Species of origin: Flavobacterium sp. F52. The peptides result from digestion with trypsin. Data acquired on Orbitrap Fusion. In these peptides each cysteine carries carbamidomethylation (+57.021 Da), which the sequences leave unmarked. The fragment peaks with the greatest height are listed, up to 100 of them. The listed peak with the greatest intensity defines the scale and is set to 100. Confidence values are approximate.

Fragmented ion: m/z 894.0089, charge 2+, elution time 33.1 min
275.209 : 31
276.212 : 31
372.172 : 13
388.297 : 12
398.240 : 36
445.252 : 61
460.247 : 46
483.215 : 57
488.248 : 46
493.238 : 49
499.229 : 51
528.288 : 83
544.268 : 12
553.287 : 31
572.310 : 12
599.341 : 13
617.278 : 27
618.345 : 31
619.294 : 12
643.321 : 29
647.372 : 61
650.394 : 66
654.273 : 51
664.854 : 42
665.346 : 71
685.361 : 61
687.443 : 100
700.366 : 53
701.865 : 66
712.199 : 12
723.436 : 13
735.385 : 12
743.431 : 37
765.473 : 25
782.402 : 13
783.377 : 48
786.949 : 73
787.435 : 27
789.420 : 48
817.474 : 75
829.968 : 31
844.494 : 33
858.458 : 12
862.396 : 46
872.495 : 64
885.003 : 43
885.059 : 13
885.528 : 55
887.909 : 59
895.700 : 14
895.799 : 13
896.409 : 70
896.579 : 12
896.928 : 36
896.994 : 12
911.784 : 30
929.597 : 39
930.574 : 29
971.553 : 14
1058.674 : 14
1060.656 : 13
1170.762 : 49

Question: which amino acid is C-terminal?
K (lysine).

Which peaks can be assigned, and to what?
- y(2) +KK, 275.21
- y(3) +L, 388.30
- y(6) +VEA, 687.44
- y(10), 1170.76
- y(11)^2 +E, 650.39
- y(13)^2 +DA, 743.43
- y(14)^2 +S, 786.95
- b(6), 617.28
- b(8) +IK, 858.46
- b(9) +L, 971.55
- b(12)^2 +EVE, 664.85
- b(13)^2 +A, 700.37
- precursor-H2O^2, 885.00

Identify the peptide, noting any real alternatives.
TLSDAEIKLEVEALKK (99%)

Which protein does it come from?
2-iminoacetate synthase (thiH, A0AAC9GH67, Flavobacterium anhuiense), residues 104 to 119 (other genes whose proteins hold it: 1).

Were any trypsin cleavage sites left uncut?
Cleavage did not occur after K8 and K15; the total is 2.

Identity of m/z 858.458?
Identity of m/z 858.458: b(8) - the first 8 residues (TLSDAEIK), charge 1+.